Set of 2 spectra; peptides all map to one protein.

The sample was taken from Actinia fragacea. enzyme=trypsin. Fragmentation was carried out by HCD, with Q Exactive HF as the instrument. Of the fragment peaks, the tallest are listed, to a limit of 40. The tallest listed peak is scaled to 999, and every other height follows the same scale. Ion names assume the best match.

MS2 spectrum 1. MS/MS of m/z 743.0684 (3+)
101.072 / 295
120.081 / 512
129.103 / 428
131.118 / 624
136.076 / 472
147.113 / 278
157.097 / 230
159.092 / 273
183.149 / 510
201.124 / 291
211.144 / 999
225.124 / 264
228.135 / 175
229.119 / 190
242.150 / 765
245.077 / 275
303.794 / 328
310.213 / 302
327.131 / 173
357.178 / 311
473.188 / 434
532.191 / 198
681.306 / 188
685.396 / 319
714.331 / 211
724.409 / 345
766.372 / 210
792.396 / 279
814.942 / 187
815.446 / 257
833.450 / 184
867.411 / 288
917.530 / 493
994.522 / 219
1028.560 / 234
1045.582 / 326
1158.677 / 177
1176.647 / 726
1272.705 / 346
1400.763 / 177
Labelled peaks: y1+ +K 147.113; y8+ 917.530; y9+ +Q 1045.582; y10+ +L 1158.677; y11+ +N 1272.705; y12+ +Q 1400.763; y14++ +DI 814.942; b2+ +LQ 242.150; b3+ +D 357.178; b6+ +EID 714.331; y1-H2O+ 129.103; y9-NH3+ 1028.560; b2-NH3+ 225.124; int. DEID 473.188; Imm-Q 101.072; y14++ iso1 815.446
Call: LQDEIDIQNLQAELESLKK 0.99

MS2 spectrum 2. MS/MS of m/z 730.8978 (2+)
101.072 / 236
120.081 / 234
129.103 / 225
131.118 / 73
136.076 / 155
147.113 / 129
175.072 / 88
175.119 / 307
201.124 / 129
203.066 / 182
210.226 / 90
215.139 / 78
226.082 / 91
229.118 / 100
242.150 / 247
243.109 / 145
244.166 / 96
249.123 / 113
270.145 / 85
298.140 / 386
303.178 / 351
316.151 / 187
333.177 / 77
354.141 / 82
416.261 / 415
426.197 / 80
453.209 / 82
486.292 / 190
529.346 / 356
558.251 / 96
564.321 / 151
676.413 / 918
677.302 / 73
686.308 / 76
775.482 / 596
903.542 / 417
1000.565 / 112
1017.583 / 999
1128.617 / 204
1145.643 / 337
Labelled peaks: y1+ +R 175.119; y2+ +Q 303.178; y3+ +L 416.261; y4+ +L 529.346; y5+ +F 676.413; y6+ +V 775.482; y7+ +Q 903.542; y8+ +N 1017.583; y9+ +Q 1145.643; b2+ +DS 203.066; b3+ +L 316.151; b5+ +QN 558.251; b6+ +Q 686.308; y8-NH3+ 1000.565; y9-NH3+ 1128.617; b3-H2O+ 298.140; b4-H2O+ 426.197; a2+ 175.072; int. SL 201.124; int. LQ 242.150; int. QN 243.109; Imm-Q 101.072; Imm-F 120.081
Call: DSLQNQVFLLQR 0.99

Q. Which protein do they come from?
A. Major antigen-like (LOC116302483, A0A6P8IMP2, Actinia tenebrosa).